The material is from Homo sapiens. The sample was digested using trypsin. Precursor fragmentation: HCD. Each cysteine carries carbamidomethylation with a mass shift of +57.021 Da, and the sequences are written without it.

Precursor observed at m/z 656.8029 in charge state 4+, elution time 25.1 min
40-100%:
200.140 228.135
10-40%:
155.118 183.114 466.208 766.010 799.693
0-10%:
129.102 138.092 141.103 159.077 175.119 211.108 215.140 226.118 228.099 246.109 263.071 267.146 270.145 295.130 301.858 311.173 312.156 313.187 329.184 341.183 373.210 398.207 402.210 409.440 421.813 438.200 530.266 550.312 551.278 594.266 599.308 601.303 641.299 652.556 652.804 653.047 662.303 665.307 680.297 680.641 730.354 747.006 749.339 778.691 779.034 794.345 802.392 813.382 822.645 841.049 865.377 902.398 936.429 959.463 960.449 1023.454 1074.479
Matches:
#1 NLTGSLGGGEDKGDGDKSAAEAQGM[Oxidation]SR (confident, 99%)
Theoretical neutral mass: 2623.1780 Da
Bond coverage: 13 of 26
Protein: Complexin-3 (CPLX3, Q8WVH0)
Location: 15-41
Organism: Homo sapiens
Measured neutral mass: 2623.182 Da
Peak identities:
mz,ion
159.077,internal TG
175.119,y1
200.140,a2
211.108,b2-17
215.140,internal LT
228.099,internal TGS-18
228.135,b2
246.109,internal TGS
311.173,b3-18
312.156,b3-17
329.184,b3
402.210,y4-64
466.208,y4
530.266,y5-64
594.266,y5
601.303,y6-64
652.556,p-17(4+)
652.804,p-17(4+) 13C
662.303,y13(2+)
665.307,y6
680.297,y21(3+)
730.354,y7-64
747.006,y23(3+)
766.010,y24(3+)
794.345,y7
799.693,y25(3+)
865.377,y8
936.429,y9
959.463,y10-64
1023.454,y10